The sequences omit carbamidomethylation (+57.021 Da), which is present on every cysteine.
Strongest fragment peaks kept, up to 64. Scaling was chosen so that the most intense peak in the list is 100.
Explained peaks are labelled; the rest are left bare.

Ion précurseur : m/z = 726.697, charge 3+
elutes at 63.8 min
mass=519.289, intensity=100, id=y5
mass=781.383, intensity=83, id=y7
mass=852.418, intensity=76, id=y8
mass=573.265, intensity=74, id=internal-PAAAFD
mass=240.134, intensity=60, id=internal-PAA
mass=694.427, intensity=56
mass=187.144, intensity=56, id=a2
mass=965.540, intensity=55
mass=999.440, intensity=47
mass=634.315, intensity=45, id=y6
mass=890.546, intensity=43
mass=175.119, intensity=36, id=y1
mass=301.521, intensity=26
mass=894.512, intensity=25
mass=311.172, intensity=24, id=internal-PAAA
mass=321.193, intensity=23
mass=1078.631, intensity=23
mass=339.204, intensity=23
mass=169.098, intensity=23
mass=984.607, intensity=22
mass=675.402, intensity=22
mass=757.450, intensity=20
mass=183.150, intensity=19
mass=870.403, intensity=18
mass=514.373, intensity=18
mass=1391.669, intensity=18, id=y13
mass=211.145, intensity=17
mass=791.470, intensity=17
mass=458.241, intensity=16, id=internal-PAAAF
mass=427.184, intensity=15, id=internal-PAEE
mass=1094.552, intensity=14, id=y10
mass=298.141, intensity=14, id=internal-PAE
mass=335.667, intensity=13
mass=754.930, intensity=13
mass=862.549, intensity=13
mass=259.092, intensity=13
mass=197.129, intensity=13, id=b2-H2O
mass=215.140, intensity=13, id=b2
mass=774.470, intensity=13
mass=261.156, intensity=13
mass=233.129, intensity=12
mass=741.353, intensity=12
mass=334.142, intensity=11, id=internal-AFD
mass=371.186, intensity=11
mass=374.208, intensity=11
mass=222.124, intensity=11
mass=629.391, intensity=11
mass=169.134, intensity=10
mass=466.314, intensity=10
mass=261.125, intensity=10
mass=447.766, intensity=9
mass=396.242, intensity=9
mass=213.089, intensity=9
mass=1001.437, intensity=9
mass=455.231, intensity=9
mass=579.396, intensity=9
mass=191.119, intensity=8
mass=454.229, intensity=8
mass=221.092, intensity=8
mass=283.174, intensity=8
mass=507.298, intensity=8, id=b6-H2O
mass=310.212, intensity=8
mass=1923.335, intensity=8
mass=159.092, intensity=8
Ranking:
#1 TIPAAAFDPAEELAFDGSSIR - strong, 90%
PTMs: none
Elemental formula: C97H148N24O33
Bond coverage: 8 of 20
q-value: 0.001
Order taken from the database: T1-I2, P3-D8, P9-E11, E12-L13, G17-I20

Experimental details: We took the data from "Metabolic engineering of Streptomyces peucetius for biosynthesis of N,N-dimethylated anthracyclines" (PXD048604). This sample is of Streptomyces peucetius subsp. caesius origin. The digestion used trypsin. Instrument: Q Exactive HF, HCD.